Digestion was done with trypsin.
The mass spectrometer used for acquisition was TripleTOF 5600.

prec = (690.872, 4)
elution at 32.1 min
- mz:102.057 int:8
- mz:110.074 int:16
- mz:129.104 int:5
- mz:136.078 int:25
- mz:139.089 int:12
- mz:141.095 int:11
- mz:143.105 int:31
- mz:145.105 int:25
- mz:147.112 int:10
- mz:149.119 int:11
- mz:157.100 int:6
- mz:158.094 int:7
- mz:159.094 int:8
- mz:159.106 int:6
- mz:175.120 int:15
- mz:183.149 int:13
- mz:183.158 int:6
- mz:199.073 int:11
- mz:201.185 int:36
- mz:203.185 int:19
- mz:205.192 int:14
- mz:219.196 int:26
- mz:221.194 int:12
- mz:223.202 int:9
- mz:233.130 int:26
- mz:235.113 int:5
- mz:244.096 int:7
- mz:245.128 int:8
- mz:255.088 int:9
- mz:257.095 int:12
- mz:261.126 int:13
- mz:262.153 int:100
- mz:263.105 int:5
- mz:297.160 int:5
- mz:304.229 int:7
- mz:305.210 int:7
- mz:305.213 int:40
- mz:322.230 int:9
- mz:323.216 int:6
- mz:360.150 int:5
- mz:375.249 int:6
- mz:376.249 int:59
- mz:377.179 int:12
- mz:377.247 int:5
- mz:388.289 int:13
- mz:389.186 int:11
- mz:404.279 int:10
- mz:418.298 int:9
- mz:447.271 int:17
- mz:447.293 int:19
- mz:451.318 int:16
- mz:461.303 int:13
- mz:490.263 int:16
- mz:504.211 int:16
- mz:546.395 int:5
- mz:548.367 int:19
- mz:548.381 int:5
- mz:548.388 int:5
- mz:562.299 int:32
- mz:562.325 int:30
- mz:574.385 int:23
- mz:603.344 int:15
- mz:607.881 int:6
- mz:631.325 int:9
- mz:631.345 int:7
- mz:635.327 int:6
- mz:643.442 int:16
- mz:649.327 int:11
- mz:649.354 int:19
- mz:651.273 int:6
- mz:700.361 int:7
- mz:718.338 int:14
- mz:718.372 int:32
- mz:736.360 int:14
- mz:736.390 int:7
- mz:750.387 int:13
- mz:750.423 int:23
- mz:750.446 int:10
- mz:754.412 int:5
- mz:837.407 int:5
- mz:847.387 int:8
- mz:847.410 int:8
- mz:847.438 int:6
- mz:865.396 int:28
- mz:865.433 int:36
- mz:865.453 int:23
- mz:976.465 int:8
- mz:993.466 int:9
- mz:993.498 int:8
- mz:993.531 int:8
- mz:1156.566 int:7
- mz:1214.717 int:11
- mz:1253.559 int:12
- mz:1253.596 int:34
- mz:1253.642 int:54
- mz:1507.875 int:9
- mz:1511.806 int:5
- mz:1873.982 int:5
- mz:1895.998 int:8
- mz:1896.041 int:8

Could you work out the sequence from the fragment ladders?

The neutral mass of the precursor (m/z 690.872, 4+) is 2759.459 Da.

y ladder, read from the C-terminal end, beginning with water plus a proton (19.018):
y1 175.120: +156.102 = R
y2 262.153: +87.033 = S
y3 377.179: +115.026 = D
y4 490.263: +113.084 = L/I
y5 603.344: +113.081 = L/I
y6 750.423: +147.079 = F
y8 993.498: +243.075 = a gap consistent with D + Q, or E + N
y9 1156.566: +163.068 = Y
Delta (MH+ - last y): 1603.90 = a gap (residues unknown)

From the N-terminus, the b series, with one proton (1.007) as its origin:
b1 376.249: +375.242 = A with the terminal +304.21
b2 447.293: +71.044 = A
b3 562.325: +115.032 = D
b4 649.354: +87.029 = S
b5 736.390: +87.036 = S
b6 865.433: +129.043 = E
b? 1507.875: +642.442 = a gap (residues unknown)
b? 1896.041: +388.166 = a gap (residues unknown)

Given the precursor mass, the b ion at 1507.875 and the y ion at 1156.566 break bonds that are 97.03 apart: P
Given the precursor mass, the b ion at 1896.041 and the y ion at 993.498 break bonds that are 128.07 apart: Q
Given the precursor mass, the b ion at 1896.041 and the y ion at 750.423 break bonds that are 115.01 apart: D

These steps get as far as [+304.2054]-AADSSE<gap 642.442>PYQDFLLDSR, leaving the gaps open. Any L could be I.

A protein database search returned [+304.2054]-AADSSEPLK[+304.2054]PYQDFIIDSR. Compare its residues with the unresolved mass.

642.442 Da is PLK[+304.2054], whose residues add up to 642.437.
Total: 2759.459 Da calculated, 2759.459 Da from the precursor.

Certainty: near certain
What each peak is: imm E at 102.057, imm Y at 136.078, y(1)-NH3 at 158.094, y(1) at 175.120, y(2)-NH3 at 245.128, y(2) at 262.153, intact tag at 305.213, y(3)-NH3 at 360.150, b(1) at 376.249, y(3) at 377.179, int. PYQ at 389.186, b(2) at 447.293, y(4) at 490.263, int. PYQD at 504.211, b(3) at 562.325, y(5) at 603.344, b(4)-H2O at 631.345, b(4) at 649.354, b(5)-H2O at 718.372, b(5) at 736.390, y(6) at 750.423, b(6)-H2O at 847.410, y(7)-H2O at 847.438, b(6) at 865.433, y(8)-NH3 at 976.465, y(8) at 993.498, y(9) at 1156.566, y(10) at 1253.596, b(9) at 1507.875, b(12) at 1896.041